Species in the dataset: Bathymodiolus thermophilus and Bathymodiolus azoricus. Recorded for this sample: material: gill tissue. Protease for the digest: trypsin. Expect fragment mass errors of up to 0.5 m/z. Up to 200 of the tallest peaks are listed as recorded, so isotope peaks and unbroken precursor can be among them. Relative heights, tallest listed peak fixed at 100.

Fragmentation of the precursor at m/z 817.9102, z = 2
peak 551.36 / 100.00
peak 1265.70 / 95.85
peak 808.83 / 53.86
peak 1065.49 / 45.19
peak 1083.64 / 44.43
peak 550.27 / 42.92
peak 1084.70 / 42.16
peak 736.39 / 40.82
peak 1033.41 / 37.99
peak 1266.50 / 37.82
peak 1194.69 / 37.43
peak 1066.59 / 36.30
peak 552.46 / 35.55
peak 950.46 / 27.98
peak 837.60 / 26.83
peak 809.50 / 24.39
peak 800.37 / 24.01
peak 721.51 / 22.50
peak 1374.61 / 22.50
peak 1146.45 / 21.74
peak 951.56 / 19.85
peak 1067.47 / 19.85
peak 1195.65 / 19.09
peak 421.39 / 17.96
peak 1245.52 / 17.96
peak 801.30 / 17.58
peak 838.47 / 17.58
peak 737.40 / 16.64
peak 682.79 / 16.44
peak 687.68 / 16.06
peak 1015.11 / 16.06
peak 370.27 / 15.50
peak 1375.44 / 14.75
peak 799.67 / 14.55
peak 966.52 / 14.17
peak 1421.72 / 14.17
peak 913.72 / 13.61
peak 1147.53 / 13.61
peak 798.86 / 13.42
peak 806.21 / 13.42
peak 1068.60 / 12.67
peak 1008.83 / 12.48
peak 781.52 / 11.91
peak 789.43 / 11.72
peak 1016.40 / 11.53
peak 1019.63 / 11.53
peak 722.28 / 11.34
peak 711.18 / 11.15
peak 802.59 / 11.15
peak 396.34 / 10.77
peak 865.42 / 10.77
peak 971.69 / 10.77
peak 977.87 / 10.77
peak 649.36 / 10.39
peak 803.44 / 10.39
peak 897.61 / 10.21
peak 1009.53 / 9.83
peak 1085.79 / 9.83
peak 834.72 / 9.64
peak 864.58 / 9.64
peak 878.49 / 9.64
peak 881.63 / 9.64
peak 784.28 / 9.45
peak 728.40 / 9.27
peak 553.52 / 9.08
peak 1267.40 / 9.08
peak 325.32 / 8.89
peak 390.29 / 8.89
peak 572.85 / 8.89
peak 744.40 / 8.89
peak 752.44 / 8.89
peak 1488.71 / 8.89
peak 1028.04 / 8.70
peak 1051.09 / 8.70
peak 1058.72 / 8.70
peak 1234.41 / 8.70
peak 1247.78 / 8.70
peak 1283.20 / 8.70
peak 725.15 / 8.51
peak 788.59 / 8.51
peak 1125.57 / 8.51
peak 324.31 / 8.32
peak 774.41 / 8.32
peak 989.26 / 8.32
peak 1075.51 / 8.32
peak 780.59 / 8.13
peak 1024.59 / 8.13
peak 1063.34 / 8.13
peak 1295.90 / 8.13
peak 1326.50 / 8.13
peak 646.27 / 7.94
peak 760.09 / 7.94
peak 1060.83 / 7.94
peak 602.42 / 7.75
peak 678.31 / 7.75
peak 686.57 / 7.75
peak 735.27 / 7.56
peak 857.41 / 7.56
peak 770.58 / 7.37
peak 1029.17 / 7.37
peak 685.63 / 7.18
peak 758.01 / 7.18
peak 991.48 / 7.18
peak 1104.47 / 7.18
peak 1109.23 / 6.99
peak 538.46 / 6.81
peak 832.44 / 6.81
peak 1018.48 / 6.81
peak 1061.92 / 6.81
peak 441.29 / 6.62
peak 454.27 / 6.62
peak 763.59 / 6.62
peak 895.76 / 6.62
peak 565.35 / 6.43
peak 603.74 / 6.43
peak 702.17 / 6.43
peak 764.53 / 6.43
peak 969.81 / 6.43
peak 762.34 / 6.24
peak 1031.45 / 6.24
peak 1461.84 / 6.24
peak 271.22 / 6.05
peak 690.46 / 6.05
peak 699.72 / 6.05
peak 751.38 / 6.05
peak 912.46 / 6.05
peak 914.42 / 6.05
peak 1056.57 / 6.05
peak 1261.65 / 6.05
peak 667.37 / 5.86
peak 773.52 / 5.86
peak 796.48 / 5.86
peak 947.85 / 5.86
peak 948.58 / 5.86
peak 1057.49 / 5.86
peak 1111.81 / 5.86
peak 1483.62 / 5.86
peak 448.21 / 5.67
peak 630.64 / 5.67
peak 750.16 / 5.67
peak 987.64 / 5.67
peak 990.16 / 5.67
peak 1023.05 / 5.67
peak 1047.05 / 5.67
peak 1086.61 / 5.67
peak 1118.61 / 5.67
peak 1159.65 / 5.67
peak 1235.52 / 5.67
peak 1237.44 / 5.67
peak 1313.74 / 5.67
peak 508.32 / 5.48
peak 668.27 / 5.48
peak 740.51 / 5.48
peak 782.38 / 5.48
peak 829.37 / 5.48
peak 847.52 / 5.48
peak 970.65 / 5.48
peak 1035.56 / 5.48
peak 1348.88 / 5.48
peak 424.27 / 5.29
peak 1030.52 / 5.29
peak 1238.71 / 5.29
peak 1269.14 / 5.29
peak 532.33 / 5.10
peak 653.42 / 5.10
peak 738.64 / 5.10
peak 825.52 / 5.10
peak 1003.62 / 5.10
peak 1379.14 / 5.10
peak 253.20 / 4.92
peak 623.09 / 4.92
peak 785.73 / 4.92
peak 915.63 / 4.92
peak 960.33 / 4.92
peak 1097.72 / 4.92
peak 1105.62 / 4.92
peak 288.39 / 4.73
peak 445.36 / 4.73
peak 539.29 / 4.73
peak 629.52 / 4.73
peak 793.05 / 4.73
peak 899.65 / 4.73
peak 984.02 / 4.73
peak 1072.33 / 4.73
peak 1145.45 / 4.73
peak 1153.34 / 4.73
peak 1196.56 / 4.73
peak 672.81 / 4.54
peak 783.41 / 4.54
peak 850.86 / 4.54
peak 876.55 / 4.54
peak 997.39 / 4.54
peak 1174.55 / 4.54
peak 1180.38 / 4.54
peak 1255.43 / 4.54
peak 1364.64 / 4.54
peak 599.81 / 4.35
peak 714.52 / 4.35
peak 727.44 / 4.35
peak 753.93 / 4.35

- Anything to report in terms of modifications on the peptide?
  No modification to report.

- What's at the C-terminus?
  Arginine, i.e. R.

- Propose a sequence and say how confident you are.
  VNGVAEDLTWEVFR
Assignment confidence: 99%
Also possible: n/a

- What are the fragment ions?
  253.20 (b3-H2O) | 271.22 (b3) | 370.27 (b4) | 421.39 (y3) | 424.27 (b5-NH3) | 441.29 (b5) | 532.33 (y4-H2O) | 550.27 (y4) | 667.37 (b7-H2O) | 736.39 (y5) | 737.40 (y5 iso1) | 808.83 (p-H2O^2) | 837.60 (y6) | 838.47 (y6 iso1) | 950.46 (y7) | 951.56 (y7 iso1) | 1065.49 (y8) | 1066.59 (y8 iso1) | 1194.69 (y9) | 1195.65 (y9 iso1) | 1265.70 (y10) | 1313.74 (b12) | 1364.64 (y11) | 1421.72 (y12)

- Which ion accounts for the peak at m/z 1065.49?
  The signal at m/z 1065.49 is annotated y8: the last 8 residues (DLTWEVFR), charge 1+.

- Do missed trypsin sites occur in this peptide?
  Count: 0.

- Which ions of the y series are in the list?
  y3, y4, y5, y6, y7, y8, y9, y10, y11 and y12.

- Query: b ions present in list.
  b3, b4, b5 and b12.